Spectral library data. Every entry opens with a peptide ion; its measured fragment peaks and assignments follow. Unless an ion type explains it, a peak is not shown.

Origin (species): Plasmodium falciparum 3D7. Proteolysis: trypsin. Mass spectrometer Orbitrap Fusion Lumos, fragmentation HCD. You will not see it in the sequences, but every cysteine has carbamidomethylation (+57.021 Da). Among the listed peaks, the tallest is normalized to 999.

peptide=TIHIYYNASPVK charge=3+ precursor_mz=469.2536
110.071,170 "imm. H"
129.102,73 "y1-H2O+"
130.087,79 "y1-NH3+"
136.076,999 "imm. Y"
147.113,201 "y1+"
159.078,14 "int. AS"
172.121,51 "y3++"
185.093,46 "int. SP"
187.144,96 "a2+"
197.129,91 "b2-H2O+"
215.139,12 "b2+"
223.155,69 "int. IH-CO"
246.182,85 "y2+"
251.151,128 "int. IH"
278.113,32 "int. YN"
284.161,28 "int. SPV"
314.676,12 "b5++"
325.225,13 "y3-H2O+"
334.188,55 "b3-H2O+"
343.235,367 "y3+"
352.198,436 "b3+"
364.236,14 "int. IHI"
412.258,19 "y4-H2O+"
414.214,38 "int. HIY"
430.266,165 "y4+"
437.288,38 "a4+"
447.269,22 "b4-H2O+"
465.282,248 "b4+"
471.238,13 "y8++"
483.295,19 "y5-H2O+"
501.304,115 "y5+"
598.320,70 "y6-NH3+"
600.352,48 "a5+"
610.335,33 "b5-H2O+"
615.347,106 "y6+"
628.346,180 "b5+"
761.386,32 "y7-NH3+"
791.412,50 "b6+"
905.448,29 "b7+"
924.449,16 "y8-NH3+"
P(correct): 0.99

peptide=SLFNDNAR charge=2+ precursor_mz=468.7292
120.081,470 "imm. F"
158.093,15 "y1-NH3+"
173.129,999 "a2+"
175.119,73 "y1+"
201.124,180 "b2+"
229.130,15 "y2-NH3+"
230.078,19 "int. ND"
246.157,31 "y2+"
262.119,28 "int. FN"
343.172,27 "y3-NH3+"
344.122,10 "int. NDN"
360.200,163 "y3+"
368.673,13 "y6++"
377.146,15 "int. FND"
458.200,16 "y4-NH3+"
475.226,135 "y4+"
572.243,81 "y5-NH3+"
589.270,423 "y5+"
719.312,55 "y6-NH3+"
736.338,718 "y6+"
P(correct): 0.99

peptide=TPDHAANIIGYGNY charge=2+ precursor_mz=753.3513
136.076,999 "imm. Y"
172.072,165 "int. GN"
182.081,122 "y1+"
193.097,200 "int. GY-CO"
221.092,210 "int. GY"
278.113,75 "y2-H2O+"
279.097,127 "y2-NH3+"
296.124,137 "y2+"
335.136,59 "y3-H2O+"
336.119,137 "y3-NH3+"
353.146,70 "y3+"
354.159,32 "b7++"
392.155,44 "int. GYGN"
410.701,47 "b8++"
421.180,26 "int. PDHA"
423.197,25 "a4+"
451.192,69 "b4+"
504.219,25 "b5-H2O+"
522.230,137 "b5+"
556.204,42 "y5-NH3+"
573.235,27 "y5+"
593.269,112 "b6+"
606.262,44 "int. PDHAAN"
679.313,27 "a7+"
689.302,30 "b7-H2O+"
690.288,35 "b7-NH3+"
707.311,429 "b7+"
792.400,138 "a8+"
802.384,54 "b8-H2O+"
803.374,44 "b8-NH3+"
820.394,551 "b8+"
915.474,37 "b9-H2O+"
916.461,39 "b9-NH3+"
933.480,211 "b9+"
972.493,35 "b10-H2O+"
990.499,263 "b10+"
1125.575,34 "a11+"
1153.562,46 "b11+"
1210.586,34 "b12+"
P(correct): 0.99

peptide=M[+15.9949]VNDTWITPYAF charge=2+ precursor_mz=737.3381
120.081,288 "imm. F"
136.076,279 "imm. Y"
159.092,92 "imm. W"
166.087,515 "y1+"
207.113,80 "int. YA-CO"
219.117,278 "a2+"
233.129,999 "int. PY-CO"
235.109,211 "int. YA"
237.124,314 "y2+"
247.112,155 "b2+"
261.124,851 "int. PY"
313.113,57 "int. NDT-H2O"
331.125,110 "int. NDT"
332.161,499 "int. PYA"
361.154,100 "b3+"
362.172,175 "int. TPY"
383.207,46 "int. TWI-H2O"
400.188,101 "y3+"
401.221,56 "int. TWI"
433.207,136 "int. TPYA"
476.181,121 "b4+"
497.241,418 "y4+"
559.221,189 "b5-H2O+"
577.230,327 "b5+"
598.285,97 "y5+"
735.315,96 "a6+"
745.302,191 "b6-H2O+"
763.310,251 "b6+"
812.395,78 "b7-CH4SO+"
876.393,91 "b7+"
959.431,147 "b8-H2O+"
977.435,103 "b8+"
P(correct): 0.99